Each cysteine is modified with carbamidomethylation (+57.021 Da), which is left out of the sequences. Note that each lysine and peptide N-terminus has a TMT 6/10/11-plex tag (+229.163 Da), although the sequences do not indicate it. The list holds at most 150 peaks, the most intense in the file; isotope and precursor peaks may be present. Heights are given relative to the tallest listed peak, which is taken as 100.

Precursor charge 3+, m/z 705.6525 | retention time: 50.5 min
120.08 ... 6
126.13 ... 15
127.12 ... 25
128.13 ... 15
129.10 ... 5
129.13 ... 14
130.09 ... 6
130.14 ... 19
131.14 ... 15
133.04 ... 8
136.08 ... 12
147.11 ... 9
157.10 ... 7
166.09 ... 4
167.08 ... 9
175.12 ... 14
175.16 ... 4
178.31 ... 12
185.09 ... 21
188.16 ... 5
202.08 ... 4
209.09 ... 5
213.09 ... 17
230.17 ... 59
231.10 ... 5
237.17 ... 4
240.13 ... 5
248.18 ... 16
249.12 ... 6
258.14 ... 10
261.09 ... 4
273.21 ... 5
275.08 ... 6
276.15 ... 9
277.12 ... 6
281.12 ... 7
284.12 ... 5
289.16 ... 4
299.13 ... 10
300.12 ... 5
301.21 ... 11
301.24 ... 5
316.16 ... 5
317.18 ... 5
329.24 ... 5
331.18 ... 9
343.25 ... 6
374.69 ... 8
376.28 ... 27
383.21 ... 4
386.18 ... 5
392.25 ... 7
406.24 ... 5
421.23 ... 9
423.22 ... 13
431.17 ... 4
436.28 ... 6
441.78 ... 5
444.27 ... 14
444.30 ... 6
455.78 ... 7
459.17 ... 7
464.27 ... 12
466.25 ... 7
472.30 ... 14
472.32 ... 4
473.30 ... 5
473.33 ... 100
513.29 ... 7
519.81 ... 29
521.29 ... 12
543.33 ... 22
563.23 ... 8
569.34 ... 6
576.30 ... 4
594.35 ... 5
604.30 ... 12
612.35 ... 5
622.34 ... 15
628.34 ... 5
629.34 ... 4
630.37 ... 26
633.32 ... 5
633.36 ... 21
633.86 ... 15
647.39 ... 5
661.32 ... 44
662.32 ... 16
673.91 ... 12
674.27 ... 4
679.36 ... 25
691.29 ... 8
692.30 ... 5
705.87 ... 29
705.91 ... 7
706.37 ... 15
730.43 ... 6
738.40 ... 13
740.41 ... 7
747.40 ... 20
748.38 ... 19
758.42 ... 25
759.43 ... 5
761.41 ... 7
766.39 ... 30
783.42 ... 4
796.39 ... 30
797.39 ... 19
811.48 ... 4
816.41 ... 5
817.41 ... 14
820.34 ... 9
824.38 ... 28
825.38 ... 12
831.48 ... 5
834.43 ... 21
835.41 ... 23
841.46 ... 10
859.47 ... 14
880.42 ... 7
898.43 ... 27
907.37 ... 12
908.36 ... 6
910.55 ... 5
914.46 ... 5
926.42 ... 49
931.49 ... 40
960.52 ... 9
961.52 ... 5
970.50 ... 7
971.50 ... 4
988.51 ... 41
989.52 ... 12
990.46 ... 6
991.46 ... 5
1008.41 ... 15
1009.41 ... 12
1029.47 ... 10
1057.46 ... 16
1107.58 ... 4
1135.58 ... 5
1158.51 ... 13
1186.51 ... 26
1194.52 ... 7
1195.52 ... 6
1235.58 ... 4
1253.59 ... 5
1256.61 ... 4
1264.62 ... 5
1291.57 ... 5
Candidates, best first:
1) VDCGYPSVTSEQCNNR - high
Calculated mass: 2113.9360 Da; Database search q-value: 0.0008; Organism: Mus musculus; Precursor neutral mass: 2113.936 Da; Stretches of unproven order: S7-V8, C13-N14
Assigned peaks: 126.13: tag reporter, 127.12: tag reporter, 128.13: tag reporter, 129.13: tag reporter, 130.14: tag reporter, 131.14: tag reporter, 133.04: Imm-C(cam), 136.08: Imm-Y, 175.12: y1, 230.17: whole tag, 289.16: y2, 301.24: a1, 329.24: b1, 386.18: y3-NH3, 444.27: b2, 563.23: y4, 576.30: a3, 604.30: b3, 633.32: a4, 661.32: b4, 662.32: b4 M+1, 674.27: y5-NH3, 691.29: y5, 692.30: y5 M+1, 796.39: a5, 797.39: a5 M+1, 820.34: y6, 824.38: b5, 825.38: b5 M+1, 907.37: y7, 908.36: y7 M+1, 990.46: b7-H2O, 991.46: b7-H2O M+1, 1008.41: y8, 1009.41: y8 M+1, 1194.52: y10, 1195.52: y10 M+1, 1291.57: y11

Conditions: Sample organism: Mus musculus. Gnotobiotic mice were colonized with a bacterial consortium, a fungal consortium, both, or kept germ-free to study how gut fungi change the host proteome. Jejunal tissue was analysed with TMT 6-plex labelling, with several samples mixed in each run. Recorded for this sample: material: jejunal tissue. The protease used was trypsin. The mass spectrometer used was Orbitrap Fusion Lumos, with HCD as the fragmentation method.